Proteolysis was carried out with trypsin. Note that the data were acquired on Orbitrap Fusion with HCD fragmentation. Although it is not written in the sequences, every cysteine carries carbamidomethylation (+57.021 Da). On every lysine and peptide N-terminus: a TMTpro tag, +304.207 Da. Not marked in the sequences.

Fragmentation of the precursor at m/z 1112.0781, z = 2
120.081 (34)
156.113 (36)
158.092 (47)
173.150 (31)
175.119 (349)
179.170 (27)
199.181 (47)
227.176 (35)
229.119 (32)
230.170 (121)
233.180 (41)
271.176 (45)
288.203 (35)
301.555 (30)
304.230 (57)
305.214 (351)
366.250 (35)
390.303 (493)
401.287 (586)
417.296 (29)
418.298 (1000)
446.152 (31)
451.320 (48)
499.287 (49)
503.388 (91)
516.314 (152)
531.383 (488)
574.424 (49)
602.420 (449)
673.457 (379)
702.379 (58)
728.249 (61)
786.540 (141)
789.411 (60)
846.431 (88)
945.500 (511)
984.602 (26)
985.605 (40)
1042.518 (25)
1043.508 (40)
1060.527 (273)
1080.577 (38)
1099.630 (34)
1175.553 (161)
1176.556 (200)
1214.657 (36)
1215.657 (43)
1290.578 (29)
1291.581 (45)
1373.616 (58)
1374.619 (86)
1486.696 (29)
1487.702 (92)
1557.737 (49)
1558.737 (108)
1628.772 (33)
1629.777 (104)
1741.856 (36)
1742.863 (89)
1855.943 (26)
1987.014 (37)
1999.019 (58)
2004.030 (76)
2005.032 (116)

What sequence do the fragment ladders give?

The precursor at m/z 1112.0781, charge 2+, has a neutral mass of 2222.142 Da.

y ions in order from the C-terminus, measured from water plus a proton (19.018):
y1 175.119: +156.101 = R
y2 288.203: +113.084 = L/I
y3 401.287: +113.084 = L/I
y4 516.314: +115.027 = D
y(n) 702.379: +186.065 = a gap, perhaps W, or A + D, or E + G
y(n) 789.411: +87.032 = S
y(n) 846.431: +57.020 = G
y(n) 945.500: +99.069 = V
y(n) 1060.527: +115.027 = D
y(n) 1175.553: +115.026 = D
y(n) 1290.578: +115.025 = D
What is left from the last y ion to MH+: 932.57 = a gap (residues unknown)

b ions, from the N-terminus, starting at a proton (1.007):
b1 418.298: +417.291 = L/I with the terminal +304.21
b2 531.383: +113.085 = L/I
b3 602.420: +71.037 = A
b4 673.457: +71.037 = A
b5 786.540: +113.083 = L/I

Across the two ladders, b 786.540 to the complement of y 1290.578: 147.04 = M(+15.99)

These steps get as far as LLAALM[+15.9949]DDDVGS[186.065 Da]DLLR, leaving the gaps open. Mass does not tell L from I, so L stands for either.

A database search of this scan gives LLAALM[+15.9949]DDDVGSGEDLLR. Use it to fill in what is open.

186.065 Da is GE, whose residues add up to 186.064.
Its calculated mass is 2222.143 Da, and the precursor gives 2222.142.

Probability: 0.99
Matched peaks: 418.298 is b1; 401.287 is y3; 945.500 is y9; 390.303 is a1; 531.383 is b2; 602.420 is b3; 673.457 is b4; 305.214 is whole tag; 175.119 is y1; 1060.527 is y10; 1176.556 is y11+i; 1175.553 is y11; 516.314 is y4; 786.540 is b5; 503.388 is a2; 846.431 is y8; 1374.619 is y13-64+i; 789.411 is y7; 1373.616 is y13-64; 702.379 is y6; 499.287 is y4-17; 574.424 is a3; 1557.737 is y15-64; 158.092 is y1-17; 199.181 is internal LL-28; 271.176 is y2-17; 1291.581 is y12+i; 1215.657 is b9-64+i; 1043.508 is y10-17; 1741.856 is y17-64; 1214.657 is b9-64; 288.203 is y2; 227.176 is internal LL; 1099.630 is b8-64; 1628.772 is y16-64; 229.119 is internal DL; 1486.696 is y14-64; 1290.578 is y12; 984.602 is b7-64; 1042.518 is y10-18